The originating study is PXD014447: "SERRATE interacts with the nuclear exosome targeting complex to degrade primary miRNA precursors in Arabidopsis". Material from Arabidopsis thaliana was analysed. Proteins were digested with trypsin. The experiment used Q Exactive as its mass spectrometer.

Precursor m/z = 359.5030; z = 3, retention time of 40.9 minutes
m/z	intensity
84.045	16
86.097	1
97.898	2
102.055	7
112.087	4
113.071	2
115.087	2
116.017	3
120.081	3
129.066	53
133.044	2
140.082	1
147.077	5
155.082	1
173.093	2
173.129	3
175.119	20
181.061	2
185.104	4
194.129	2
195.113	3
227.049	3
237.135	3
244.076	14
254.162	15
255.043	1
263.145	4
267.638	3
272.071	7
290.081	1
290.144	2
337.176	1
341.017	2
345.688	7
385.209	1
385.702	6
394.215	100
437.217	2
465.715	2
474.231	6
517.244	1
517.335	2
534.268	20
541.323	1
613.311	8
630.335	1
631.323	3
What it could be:
- EC(+57.02)PRPFDR, 99%
Modifications: carbamidomethylation on C2 | Chemical formula: C45H69N15O14S | Mass error: +0.2 ppm | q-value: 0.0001 | Neutral mass: 1075.487 Da
What each peak is: 394.215 y6^2 | 534.268 y4 | 175.119 y1 | 84.045 Imm-E-H2O | 254.162 int PR | 613.311 int PRPFD | 345.688 y5^2 | 272.071 b2-H2O | 102.055 a1 | 385.702 y6-NH3^2 | 474.231 y7^2 | 112.087 Imm-R-NH3 | 263.145 y6^3 | 267.638 y4^2 | 120.081 Imm-F | 133.044 Imm-C(cam) | 437.217 y3 | 465.715 y7-NH3^2 | 290.144 y2 | 290.081 b2 | 517.244 y4-NH3 | 337.176 y5-NH3^2 | 385.209 y6-H2O^2